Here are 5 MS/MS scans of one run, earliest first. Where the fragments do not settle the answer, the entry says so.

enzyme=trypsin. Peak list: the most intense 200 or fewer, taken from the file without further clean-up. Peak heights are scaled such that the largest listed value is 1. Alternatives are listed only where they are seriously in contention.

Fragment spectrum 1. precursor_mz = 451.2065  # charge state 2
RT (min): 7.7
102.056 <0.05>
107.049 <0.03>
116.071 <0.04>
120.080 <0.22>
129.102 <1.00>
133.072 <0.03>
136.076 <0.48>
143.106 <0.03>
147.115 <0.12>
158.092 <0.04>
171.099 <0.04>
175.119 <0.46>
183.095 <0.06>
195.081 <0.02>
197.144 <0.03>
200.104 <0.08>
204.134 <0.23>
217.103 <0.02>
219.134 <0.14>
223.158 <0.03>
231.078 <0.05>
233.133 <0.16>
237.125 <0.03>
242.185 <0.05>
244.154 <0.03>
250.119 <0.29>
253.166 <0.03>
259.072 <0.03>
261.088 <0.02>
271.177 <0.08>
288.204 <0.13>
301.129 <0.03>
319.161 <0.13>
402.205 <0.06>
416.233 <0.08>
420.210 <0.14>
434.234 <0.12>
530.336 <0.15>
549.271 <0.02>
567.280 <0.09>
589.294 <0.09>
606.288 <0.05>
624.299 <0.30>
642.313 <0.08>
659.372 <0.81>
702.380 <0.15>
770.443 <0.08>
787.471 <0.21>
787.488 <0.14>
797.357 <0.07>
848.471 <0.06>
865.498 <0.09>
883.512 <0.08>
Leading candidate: NYGFTN[Deamidated]GK, probability 0.99
Bond coverage: 6 of 7
Assigned peaks: 120.080: imm(F), 129.102: y1-H2O, 136.076: imm(Y), 147.115: y1, 204.134: y2, 250.119: a2, 261.088: b2-NH3, 319.161: y3, 402.205: y4-H2O, 420.210: y4, 549.271: y5-H2O, 567.280: y5, 606.288: y6-H2O, 624.299: y6

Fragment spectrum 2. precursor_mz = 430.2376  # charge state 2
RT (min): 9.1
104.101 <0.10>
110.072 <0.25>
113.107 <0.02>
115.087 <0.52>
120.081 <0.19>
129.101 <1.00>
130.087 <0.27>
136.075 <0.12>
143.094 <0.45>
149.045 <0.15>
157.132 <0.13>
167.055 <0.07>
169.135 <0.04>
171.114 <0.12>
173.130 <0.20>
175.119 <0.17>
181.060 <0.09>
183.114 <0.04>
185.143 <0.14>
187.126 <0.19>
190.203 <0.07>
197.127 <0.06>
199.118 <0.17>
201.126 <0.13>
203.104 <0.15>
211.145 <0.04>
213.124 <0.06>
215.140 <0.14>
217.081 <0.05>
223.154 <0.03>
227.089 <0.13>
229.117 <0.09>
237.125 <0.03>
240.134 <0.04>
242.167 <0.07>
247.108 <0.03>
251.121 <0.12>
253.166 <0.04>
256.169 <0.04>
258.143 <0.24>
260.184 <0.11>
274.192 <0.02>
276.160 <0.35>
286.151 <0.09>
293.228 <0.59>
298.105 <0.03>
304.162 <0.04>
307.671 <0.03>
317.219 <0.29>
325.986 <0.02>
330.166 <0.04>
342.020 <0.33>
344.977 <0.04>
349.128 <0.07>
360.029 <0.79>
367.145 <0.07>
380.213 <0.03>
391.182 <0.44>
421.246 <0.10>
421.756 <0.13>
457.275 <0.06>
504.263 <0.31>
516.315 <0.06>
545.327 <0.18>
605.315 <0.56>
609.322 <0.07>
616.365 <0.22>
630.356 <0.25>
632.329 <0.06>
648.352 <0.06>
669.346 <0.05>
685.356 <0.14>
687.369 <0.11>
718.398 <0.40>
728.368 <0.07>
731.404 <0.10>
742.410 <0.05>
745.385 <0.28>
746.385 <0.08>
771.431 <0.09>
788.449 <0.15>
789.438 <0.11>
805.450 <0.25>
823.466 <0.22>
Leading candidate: LDNLVER picked at isotope +1, probability 0.80; alternatively anything else, probability 0.20
Assigned peaks: 175.119: y1, 201.126: a2, 229.117: b2, 286.151: y2-H2O, 304.162: y2, 516.315: y4, 630.356: y5, 745.385: y6, 746.385: y6 isotope

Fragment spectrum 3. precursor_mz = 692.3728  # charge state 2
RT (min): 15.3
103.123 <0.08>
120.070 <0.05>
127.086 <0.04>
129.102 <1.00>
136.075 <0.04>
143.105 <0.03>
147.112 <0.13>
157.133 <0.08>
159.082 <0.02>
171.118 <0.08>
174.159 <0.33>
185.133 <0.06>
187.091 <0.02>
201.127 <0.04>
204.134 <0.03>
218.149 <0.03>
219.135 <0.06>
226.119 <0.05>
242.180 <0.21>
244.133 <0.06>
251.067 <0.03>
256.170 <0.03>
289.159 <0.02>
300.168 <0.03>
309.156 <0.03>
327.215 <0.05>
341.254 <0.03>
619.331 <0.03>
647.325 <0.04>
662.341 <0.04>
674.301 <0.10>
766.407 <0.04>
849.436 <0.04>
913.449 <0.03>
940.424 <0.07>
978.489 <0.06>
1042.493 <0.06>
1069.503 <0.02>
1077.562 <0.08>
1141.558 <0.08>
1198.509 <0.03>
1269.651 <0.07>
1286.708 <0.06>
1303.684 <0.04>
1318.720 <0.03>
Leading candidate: LKVEM[Oxidation]FATSAAAK picked at isotope +1, probability 0.99
Bond coverage: 8 of 12
Assigned peaks: 129.102: y1-H2O, 147.112: y1, 201.127: y2-NH3, 218.149: y2, 341.254: b3, 619.331: y7, 766.407: y8, 913.449: y9, 978.489: y10-CH4SO, 1042.493: y10, 1077.562: y11-CH4SO, 1141.558: y11, 1269.651: y12

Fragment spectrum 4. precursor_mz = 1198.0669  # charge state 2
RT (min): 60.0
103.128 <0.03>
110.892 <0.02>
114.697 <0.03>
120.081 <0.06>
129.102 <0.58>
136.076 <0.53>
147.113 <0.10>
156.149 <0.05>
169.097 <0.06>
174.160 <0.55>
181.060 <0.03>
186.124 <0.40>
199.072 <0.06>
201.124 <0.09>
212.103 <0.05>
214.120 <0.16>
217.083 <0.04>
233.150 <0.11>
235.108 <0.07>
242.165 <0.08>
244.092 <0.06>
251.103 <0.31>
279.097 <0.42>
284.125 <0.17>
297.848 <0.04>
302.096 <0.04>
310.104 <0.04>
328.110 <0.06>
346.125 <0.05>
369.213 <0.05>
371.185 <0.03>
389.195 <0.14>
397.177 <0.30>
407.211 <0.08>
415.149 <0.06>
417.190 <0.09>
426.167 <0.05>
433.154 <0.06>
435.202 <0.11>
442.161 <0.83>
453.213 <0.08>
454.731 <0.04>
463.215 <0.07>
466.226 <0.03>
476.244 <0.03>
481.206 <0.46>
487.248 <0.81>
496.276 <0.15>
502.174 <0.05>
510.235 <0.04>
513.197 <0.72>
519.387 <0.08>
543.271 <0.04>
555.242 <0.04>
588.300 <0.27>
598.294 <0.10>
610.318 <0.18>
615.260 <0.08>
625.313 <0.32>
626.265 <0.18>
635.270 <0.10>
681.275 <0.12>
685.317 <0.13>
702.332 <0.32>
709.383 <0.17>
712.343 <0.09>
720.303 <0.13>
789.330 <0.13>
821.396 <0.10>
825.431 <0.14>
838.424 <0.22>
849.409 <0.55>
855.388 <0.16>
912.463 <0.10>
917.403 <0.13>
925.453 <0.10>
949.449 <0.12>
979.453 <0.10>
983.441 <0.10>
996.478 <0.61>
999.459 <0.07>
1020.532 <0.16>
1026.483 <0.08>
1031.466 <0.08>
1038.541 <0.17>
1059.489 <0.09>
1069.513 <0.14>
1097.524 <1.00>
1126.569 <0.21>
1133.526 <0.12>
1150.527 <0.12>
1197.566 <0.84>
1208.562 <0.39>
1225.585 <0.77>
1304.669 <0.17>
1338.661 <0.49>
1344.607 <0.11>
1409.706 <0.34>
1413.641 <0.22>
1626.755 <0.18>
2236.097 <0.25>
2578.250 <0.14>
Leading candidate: LDMGKDYYALQTFFNTPNEK, probability 0.99
Bond coverage: 10 of 19
Assigned peaks: 120.081: imm(F), 129.102: y1-H2O, 136.076: imm(Y), 147.113: y1, 201.124: a2, 442.161: internal DYY, 487.248: y4, 510.235: internal TFFN, 513.197: internal DYYA, 588.300: y5, 685.317: y6-NH3, 702.332: y6, 849.409: y7, 979.453: y8-NH3, 996.478: y8, 1097.524: y9, 1208.562: y10-NH3, 1225.585: y10, 1338.661: y11, 1409.706: y12

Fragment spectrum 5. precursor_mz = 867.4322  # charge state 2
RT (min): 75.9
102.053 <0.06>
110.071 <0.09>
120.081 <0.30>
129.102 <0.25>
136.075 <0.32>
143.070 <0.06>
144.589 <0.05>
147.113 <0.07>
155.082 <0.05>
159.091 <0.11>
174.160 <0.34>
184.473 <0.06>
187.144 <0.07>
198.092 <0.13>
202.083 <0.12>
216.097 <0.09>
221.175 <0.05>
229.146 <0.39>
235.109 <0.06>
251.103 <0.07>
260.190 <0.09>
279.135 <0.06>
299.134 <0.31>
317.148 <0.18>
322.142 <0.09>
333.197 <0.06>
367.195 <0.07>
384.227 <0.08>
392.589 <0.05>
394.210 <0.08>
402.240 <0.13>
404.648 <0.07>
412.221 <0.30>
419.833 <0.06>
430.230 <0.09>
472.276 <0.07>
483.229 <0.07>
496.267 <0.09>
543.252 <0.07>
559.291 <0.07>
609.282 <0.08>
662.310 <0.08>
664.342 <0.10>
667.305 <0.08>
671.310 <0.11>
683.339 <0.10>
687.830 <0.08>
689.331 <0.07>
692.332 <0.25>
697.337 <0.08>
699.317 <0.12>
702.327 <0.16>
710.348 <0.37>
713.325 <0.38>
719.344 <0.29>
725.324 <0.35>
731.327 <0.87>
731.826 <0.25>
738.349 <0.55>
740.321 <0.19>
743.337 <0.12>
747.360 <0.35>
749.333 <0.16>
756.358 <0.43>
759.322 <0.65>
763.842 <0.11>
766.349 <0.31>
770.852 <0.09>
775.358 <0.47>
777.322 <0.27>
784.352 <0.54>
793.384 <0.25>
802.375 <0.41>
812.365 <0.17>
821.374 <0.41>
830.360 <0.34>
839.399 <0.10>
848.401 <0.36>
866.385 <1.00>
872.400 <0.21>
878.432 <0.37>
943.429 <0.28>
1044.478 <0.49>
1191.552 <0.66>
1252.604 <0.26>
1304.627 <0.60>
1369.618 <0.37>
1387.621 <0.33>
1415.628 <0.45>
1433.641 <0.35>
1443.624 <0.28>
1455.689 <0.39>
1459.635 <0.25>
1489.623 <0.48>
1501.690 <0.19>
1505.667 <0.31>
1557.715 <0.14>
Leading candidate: GSATILFTAFNDYWK, probability 0.99
Bond coverage: 10 of 14
Assigned peaks: 120.081: imm(F), 129.102: y1-H2O, 136.075: imm(Y), 147.113: y1, 159.091: imm(W), 216.097: b3, 299.134: b4-H2O, 317.148: b4, 333.197: y2, 412.221: b5-H2O, 430.230: b5, 725.324: y5, 872.400: y6, 943.429: y7, 1044.478: y8, 1191.552: y9, 1304.627: y10